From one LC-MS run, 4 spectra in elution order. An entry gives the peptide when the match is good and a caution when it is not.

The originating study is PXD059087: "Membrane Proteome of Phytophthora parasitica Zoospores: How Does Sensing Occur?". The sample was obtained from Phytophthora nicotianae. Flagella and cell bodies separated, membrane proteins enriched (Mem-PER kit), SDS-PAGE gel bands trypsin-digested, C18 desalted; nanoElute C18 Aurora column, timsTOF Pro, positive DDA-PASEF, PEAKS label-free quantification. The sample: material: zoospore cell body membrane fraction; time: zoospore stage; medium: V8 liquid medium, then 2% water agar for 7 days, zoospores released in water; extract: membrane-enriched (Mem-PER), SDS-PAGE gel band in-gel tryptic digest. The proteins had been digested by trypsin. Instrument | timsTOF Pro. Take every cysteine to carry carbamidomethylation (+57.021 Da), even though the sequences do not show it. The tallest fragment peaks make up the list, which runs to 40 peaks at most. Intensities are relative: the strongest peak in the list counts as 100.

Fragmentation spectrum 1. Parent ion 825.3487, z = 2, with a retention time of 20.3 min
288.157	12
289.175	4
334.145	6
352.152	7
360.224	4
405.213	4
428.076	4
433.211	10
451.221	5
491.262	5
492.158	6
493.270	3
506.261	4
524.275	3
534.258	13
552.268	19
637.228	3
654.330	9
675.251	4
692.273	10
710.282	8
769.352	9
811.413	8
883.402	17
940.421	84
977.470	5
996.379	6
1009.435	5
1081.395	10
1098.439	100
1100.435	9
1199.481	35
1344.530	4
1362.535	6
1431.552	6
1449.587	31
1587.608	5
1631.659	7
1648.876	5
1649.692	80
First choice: SISYTCGND[-18.0106]YM[+15.9949]AAAK
Confidence: 35%
Not ruled out: another sequence or form (prob. 65%)
Peak labels:
  288.157 b3
  352.152 internal SYT
  360.224 y4
  433.211 b4-H2O
  451.221 b4
  524.275 a5
  534.258 b5-H2O
  552.268 b5
  1081.395 y10-NH3
  1098.439 y10
  1199.481 y11
  1344.530 y12-H2O
  1362.535 y12
  1431.552 y13-H2O
  1449.587 y13
  1649.692 p

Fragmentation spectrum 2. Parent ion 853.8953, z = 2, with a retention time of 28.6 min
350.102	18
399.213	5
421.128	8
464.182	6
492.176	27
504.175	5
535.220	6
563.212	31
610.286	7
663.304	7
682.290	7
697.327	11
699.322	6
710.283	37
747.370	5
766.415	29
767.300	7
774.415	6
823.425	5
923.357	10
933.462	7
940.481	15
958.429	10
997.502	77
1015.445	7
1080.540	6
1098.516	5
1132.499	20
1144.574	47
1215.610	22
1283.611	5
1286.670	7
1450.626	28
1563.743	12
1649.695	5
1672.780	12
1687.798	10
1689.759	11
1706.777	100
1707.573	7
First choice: ADM[+31.9898]AAAFGSSPYM[+15.9949]IVK
Confidence: 35%
Not ruled out: another sequence or form (prob. 65%)
Peak labels:
  350.102 b3
  464.182 a5
  492.176 b5
  535.220 a6
  563.212 b6
  682.290 a7
  710.283 b7
  766.415 y6
  767.300 b8
  923.357 b10-H2O
  940.481 y8
  997.502 y9
  1144.574 y10
  1215.610 y11
  1706.777 p

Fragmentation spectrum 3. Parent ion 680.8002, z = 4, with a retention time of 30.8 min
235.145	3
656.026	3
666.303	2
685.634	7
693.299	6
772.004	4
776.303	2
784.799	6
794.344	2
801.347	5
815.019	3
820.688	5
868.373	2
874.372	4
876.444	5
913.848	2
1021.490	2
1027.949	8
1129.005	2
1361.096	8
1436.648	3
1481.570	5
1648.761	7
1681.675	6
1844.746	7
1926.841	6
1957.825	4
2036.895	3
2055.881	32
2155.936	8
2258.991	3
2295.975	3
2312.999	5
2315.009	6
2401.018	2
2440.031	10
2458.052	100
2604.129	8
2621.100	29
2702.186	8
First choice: VYGSGTTPLYLSSAVNYDTNANSCK with a calcium ion in place of two protons (+37.947 Da); the site is not settled
Confidence: 90%
Peak labels:
  235.145 a2
  666.303 b7
  693.299 y6
  784.799 y14^2
  794.344 y7
  876.444 b9
  1021.490 b10-H2O
  1027.949 y18^2
  1129.005 y20^2
  1481.570 y13
  1681.675 y15
  1844.746 y16
  1926.841 b18
  1957.825 y17
  2036.895 y18-H2O
  2155.936 y19
  2295.975 y21-H2O
  2401.018 y22
  2440.031 y23-H2O
  2458.052 y23
  2621.100 y24

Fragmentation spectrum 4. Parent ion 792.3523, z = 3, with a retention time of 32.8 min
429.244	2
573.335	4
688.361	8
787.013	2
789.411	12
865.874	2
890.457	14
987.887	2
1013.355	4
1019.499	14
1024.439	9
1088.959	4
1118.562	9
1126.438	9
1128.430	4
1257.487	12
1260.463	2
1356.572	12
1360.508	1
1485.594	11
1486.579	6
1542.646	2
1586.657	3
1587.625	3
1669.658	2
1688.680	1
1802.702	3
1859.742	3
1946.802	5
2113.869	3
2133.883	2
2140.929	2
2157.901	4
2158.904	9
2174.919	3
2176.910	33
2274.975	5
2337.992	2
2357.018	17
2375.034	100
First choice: VVETSEGEQLM[+15.9949]VETTDGDIIR plus a calcium ion in place of two protons (+37.947 Da), site not determined
Confidence: 90%
Peak labels:
  573.335 y5
  688.361 y6
  789.411 y7
  865.874 y15^2
  890.457 y8
  1019.499 y9
  1024.439 y18^2
  1088.959 y19^2
  1118.562 y10
  1257.487 b11
  1356.572 b12
  1485.594 b13
  1586.657 b14
  1669.658 b15-H2O
  1802.702 b16
  1859.742 b17
  1946.802 y17
  2158.904 y19-H2O
  2176.910 y19
  2375.034 p